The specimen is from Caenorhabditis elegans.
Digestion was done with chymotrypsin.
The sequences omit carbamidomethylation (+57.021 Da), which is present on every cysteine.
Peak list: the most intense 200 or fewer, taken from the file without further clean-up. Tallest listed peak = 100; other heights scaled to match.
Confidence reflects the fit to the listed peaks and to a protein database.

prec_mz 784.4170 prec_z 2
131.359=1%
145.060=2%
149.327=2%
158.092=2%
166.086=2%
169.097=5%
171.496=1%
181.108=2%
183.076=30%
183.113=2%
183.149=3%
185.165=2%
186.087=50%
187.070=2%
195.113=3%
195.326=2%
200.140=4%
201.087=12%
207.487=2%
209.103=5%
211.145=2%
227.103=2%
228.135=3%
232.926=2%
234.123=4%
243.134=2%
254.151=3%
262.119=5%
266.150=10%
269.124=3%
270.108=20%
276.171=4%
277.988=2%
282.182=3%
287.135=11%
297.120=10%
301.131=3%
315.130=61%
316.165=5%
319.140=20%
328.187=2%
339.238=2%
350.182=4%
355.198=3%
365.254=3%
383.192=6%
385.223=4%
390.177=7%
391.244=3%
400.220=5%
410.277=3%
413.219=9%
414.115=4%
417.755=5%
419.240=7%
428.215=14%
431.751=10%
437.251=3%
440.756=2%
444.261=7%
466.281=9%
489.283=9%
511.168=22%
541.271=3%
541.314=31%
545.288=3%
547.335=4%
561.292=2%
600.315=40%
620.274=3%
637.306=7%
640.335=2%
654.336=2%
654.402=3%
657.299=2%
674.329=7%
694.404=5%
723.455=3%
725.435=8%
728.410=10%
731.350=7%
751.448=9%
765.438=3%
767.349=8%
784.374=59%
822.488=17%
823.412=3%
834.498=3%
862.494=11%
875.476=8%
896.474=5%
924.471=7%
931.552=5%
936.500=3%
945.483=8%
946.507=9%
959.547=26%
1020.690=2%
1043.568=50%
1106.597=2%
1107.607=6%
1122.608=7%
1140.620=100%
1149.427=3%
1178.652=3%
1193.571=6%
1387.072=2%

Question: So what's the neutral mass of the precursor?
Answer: The neutral mass is 1566.819 Da, from (m/z − 1.00728) × 2.

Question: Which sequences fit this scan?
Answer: [Acetyl]-SANLPPAFKPIAHY
P(correct): 0.99
Next best: none found

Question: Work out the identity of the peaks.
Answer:
319.140 y2
390.177 y3
600.315 y5
728.410 y6
875.476 y7
946.507 y8
1043.568 y9
1140.620 y10
201.087 b2
315.130 b3
428.215 b4
1178.652 b11
301.131 y2-H2O
183.076 b2-H2O
297.120 b3-H2O
287.135 a3
400.220 a4
158.092 internal AN-CO
169.097 internal PA
181.108 internal AH-CO
183.149 internal LP-CO
186.087 internal AN
195.113 internal PP
200.140 internal NL-CO
209.103 internal AH
211.145 internal LP
228.135 internal NL
266.150 internal PPA
276.171 internal FK
282.182 internal PIA
316.165 internal PAF
339.238 internal KPI
410.277 internal KPIA
413.219 internal PPAF
419.240 internal PIAH
444.261 internal PAFK
541.314 internal PPAFK

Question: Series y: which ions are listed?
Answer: y2, y3, y5, y6, y7, y8, y9 and y10.

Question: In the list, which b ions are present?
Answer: b2, b3, b4 and b11.

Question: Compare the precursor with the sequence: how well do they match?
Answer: Computed m/z 784.4170, giving 0.0 ppm error.

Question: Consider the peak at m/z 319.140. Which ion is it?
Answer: The peak at m/z 319.140 is assigned to y2, which represents the last 2 residues (HY), charge 1+.